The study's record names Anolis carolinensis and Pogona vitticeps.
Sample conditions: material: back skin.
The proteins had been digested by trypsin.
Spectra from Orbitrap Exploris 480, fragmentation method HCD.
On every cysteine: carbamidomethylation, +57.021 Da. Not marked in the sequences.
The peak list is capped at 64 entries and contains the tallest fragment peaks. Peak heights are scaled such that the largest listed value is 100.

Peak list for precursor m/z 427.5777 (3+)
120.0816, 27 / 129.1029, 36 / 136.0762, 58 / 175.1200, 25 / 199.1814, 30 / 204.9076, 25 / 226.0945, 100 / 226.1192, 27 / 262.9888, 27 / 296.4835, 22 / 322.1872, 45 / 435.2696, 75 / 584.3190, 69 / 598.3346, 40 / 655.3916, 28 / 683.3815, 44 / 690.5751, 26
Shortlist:
  LLRGNEYIFR, 50%
  LIRGNEYIFR, 50%
Neutral mass: 1279.711 Da
Ions assigned under the best match: {"120.0816": "immonium F", "136.0762": "immonium Y", "175.1200": "y1", "199.1814": "a2", "322.1872": "y2", "435.2696": "y3", "584.3190": "y9++", "598.3346": "y4", "655.3916": "a6", "683.3815": "b6"}